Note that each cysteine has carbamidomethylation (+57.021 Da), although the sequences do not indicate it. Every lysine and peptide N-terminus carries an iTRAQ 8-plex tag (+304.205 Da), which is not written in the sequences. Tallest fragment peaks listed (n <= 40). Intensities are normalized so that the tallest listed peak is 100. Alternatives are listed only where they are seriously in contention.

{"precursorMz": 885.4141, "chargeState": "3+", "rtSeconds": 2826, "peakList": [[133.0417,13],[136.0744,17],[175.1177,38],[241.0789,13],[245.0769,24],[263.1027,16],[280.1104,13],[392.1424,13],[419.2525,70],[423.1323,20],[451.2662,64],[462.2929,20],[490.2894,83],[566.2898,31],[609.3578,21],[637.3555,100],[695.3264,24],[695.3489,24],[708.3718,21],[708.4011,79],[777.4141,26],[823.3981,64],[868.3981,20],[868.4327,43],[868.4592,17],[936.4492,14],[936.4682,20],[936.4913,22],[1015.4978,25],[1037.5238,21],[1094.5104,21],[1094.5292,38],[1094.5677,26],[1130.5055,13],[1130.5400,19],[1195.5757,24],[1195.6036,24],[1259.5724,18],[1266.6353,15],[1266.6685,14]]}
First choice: NAFACFDEEATGTIQEDYLR, 0.99
Modifications: only the fixed ones; Elemental formula: C108[13C]7H172N29[15N]O40S; Mass error: -2.6 ppm; Intensity explained: 77%; Protein: EF-hand domain-containing protein (COX11, A0ABI7WII9); Protein's organism: Felis catus
Assignments:
| m/z | ion |
|---|---|
| 133.04 | immonium C(cam) |
| 136.07 | immonium Y |
| 175.12 | y1 |
| 245.08 | int. DE |
| 263.10 | int. FD |
| 392.14 | int. FDE |
| 419.25 | b1 |
| 423.13 | int. CFD |
| 451.27 | y3 |
| 462.29 | a2 |
| 490.29 | b2 |
| 566.29 | y4 |
| 609.36 | a3 |
| 637.36 | b3 |
| 695.33 | y5 |
| 708.40 | b4 |
| 823.40 | y6 |
| 868.43 | b5 |
| 936.47 | y7 |
| 1015.50 | b6 |
| 1037.52 | y8 |
| 1094.53 | y9 |
| 1130.54 | b7 |
| 1195.60 | y10 |
| 1259.57 | b8 |
| 1266.64 | y11 |

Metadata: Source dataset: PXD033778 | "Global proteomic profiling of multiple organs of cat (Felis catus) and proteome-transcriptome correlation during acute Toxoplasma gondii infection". organism=Felis catus. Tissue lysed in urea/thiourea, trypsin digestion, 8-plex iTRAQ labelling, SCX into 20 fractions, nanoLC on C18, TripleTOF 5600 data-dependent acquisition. Sample details: time: 7 days post-infection. Digestion protease: trypsin. Acquired on TripleTOF 5600.